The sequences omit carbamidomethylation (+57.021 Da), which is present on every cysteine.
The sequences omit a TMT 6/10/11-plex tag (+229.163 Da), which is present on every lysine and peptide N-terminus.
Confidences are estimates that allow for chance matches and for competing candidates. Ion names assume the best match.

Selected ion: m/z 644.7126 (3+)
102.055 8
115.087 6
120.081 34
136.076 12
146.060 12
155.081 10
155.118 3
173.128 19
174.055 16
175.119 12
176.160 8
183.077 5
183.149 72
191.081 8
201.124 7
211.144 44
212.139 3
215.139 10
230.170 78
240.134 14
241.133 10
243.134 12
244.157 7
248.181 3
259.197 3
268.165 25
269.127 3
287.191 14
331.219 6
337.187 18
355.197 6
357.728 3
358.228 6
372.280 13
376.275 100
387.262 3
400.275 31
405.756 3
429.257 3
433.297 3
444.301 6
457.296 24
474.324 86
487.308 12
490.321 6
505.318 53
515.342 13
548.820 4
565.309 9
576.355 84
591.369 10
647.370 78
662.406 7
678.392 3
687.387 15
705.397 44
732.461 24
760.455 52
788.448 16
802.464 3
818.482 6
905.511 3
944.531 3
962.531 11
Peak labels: [(376.28, "y1 +K"), (505.32, "y2 +E"), (576.36, "y3 +A"), (705.40, "y4 +E"), (818.48, "y5 +L"), (905.51, "y6 +S"), (962.53, "y7 +G"), (287.19, "b1 +G"), (400.28, "b2 +I"), (457.30, "b3 +G"), (647.37, "b4 +W(+3.99)"), (760.46, "b5 +L"), (487.31, "y2-18"), (244.16, "y2-18^2"), (687.39, "y4-18"), (944.53, "y7-18"), (259.20, "a1"), (372.28, "a2"), (732.46, "a5"), (173.13, "int SL-28"), (183.15, "int LP-28"), (201.12, "int SL"), (211.14, "int LP"), (215.14, "int LE-28"), (243.13, "int LE"), (268.17, "int PLG"), (355.20, "int PLGS"), (102.06, "immonium E"), (230.17, "tag ion")]
Rank 1: GIGW(+3.99)LPLGSLEAEK
P(correct): 90%
Lower-ranked matches: none found
Theoretical neutral mass: 1931.1134 Da
Precursor error: +1.4 ppm
Matched intensity: 70%
Measured neutral mass: 1931.116 Da
Order not shown by the fragments: P6-L7

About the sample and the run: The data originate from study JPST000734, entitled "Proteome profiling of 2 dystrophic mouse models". Sample organism: Mus musculus. Sample details: strain: C57BL/6 background; material: tibialis anterior muscle; health: mixed: healthy and Duchenne muscular dystrophy models; multiplexed genotypes: wild type, mdx, mdx52 (3 mice each); fraction: IEF fraction 58. Enzymatic digestion was performed using trypsin. Note that the data were acquired on Q Exactive with HCD fragmentation.